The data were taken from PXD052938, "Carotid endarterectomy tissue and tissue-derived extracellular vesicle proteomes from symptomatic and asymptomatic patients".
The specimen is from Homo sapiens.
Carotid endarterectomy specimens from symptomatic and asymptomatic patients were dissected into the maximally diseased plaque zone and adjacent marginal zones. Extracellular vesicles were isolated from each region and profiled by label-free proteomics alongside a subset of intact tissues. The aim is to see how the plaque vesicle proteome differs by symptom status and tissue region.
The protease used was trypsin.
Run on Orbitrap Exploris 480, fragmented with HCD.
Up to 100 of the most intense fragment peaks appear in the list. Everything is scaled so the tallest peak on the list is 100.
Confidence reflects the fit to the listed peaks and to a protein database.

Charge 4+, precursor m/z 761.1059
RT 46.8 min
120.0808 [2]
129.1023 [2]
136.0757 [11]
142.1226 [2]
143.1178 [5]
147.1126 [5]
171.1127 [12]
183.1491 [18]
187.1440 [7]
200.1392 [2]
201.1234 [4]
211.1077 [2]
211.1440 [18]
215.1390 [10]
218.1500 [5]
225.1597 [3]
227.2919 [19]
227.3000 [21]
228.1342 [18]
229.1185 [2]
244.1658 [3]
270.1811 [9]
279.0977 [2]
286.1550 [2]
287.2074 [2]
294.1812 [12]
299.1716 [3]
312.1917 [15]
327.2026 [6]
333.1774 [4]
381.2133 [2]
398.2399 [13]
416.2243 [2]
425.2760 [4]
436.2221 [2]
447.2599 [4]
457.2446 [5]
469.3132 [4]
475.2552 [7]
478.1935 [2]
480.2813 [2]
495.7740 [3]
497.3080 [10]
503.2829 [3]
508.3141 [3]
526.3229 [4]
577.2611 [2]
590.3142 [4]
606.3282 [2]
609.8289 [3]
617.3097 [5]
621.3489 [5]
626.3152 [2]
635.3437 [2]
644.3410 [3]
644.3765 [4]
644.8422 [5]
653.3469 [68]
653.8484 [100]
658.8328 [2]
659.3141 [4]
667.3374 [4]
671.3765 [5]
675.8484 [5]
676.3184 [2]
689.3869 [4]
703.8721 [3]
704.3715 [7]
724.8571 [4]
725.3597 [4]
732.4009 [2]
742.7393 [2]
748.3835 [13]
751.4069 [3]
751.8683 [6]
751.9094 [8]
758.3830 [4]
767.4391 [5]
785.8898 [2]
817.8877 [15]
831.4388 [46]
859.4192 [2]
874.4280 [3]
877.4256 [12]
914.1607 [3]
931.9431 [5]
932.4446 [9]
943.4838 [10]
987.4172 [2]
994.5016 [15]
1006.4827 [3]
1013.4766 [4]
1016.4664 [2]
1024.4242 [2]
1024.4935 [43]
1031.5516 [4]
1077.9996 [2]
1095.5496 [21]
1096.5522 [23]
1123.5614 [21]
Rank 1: VWTSGQVEEYDLDADDIN(+0.98)SRVEM(+15.99)KPK
Probability correct: 85%
Alternatives: none close
PTMs: deamidation on N18 and oxidation on M23; Molecular formula: C130H201N33O49S; Error: -0.9 ppm; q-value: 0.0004; Protein's organism: Homo sapiens; Measured neutral mass: 3040.394 Da
Assigned peaks: 129.10 = y1-18 | 136.08 = immonium Y | 147.11 = y1 | 244.17 = y2 | 286.16 = b2 | 495.77 = y8^2 | 609.83 = y10^2 | 635.34 = y11-64^2 | 658.83 = y11-17^2 | 659.31 = b6 | 667.34 = y11^2 | 724.86 = y12^2 | 725.36 = y12^2 isotope | 751.87 = y13-17^2 | 758.38 = b7 | 785.89 = y14-64^2 | 817.89 = y14^2 | 874.43 = y15^2 | 931.94 = y16^2 | 932.44 = y16^2 isotope | 1013.48 = y17^2 | 1016.47 = b9 | 1078.00 = y18^2